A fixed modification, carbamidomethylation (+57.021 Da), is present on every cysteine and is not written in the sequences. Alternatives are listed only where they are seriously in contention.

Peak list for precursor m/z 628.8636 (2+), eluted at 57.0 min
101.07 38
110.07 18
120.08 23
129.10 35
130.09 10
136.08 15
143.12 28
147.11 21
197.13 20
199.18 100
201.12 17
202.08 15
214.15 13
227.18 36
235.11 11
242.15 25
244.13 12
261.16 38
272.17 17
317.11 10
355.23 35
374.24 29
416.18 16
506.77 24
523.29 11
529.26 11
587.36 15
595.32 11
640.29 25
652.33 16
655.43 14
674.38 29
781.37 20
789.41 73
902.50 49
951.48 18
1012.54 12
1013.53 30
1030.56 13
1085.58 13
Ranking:
  IIQLDSNVINK [99%]
Modified residues: none; Molecular formula: C55H97N15O18; Calculated mass: 1255.7136 Da; Explained intensity: 70%; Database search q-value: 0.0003; Species: Clostridioides difficile; Observed mass: 1255.713 Da; Order not shown by the fragments: N7-V8
Ion assignments:
  101.07 Imm-Q
  129.10 y1-H2O
  130.09 y1-NH3
  147.11 y1
  199.18 a2
  202.08 int. SN
  214.15 int. IQ-CO
  227.18 b2
  242.15 int. IQ
  244.13 y2-NH3
  261.16 y2
  317.11 int. DSN
  355.23 b3
  374.24 y3
  416.18 int. DSNV
  506.77 y9-H2O(2+)
  587.36 y5
  674.38 y6
  789.41 y7
  902.50 y8
  1012.54 y9-H2O
  1013.53 y9-NH3
  1030.56 y9

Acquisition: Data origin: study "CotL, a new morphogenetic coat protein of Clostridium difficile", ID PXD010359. The specimen is from Clostridioides difficile 630. The sample: strain: 630; material: spores; extract: total spore proteins, urea 8 M. Protease used: trypsin. The instrument in this experiment was Q Exactive HF; ions were fragmented by HCD.